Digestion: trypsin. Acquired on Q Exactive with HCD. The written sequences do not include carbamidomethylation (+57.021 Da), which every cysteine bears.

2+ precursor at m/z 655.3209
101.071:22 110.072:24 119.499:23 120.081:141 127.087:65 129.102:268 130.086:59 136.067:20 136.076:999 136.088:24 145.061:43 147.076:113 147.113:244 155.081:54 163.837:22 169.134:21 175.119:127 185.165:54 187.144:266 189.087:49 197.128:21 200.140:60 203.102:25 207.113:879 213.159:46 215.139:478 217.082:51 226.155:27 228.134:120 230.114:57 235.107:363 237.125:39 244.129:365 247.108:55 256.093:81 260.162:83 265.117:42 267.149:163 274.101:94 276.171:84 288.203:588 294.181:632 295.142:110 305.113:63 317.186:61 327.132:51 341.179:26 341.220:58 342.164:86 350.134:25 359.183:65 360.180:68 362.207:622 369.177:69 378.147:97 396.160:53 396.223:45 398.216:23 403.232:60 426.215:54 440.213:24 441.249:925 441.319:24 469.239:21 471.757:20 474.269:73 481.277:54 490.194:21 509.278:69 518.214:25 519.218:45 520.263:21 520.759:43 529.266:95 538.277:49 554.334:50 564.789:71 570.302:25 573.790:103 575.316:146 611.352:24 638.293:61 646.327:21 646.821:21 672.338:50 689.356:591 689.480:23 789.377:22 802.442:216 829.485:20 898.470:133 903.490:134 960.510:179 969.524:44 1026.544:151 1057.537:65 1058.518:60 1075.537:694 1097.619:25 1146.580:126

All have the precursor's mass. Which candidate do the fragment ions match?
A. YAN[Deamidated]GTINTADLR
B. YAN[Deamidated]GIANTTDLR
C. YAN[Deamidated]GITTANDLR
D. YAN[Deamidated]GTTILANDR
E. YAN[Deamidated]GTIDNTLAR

A = YAN[Deamidated]GTINTADLR. Matching b and y ions: 15 for A, 11 for B, 12 for C, 10 for D and 11 for E.

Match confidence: 0.99
Ions assigned: imm Y = 136.076, y1 = 175.119, internal TI-CO = 187.144, internal TI-H2O = 197.128, internal IN-CO = 200.140, a2 = 207.113, internal TI = 215.139, internal IN = 228.134, b2 = 235.107, internal N[Deamidated]GT-H2O = 256.093, internal N[Deamidated]GT = 274.101, y2 = 288.203, b3 = 350.134, y3 = 403.232, y9-H2O^2 = 471.757, y4 = 474.269, b5-H2O = 490.194, y10-H2O^2 = 529.266, y10^2 = 538.277, y11-H2O^2 = 564.789, y11^2 = 573.790, y5 = 575.316, y6 = 689.356, y7 = 802.442, y8 = 903.490, y9 = 960.510, y10-NH3 = 1058.518, y10 = 1075.537, y11 = 1146.580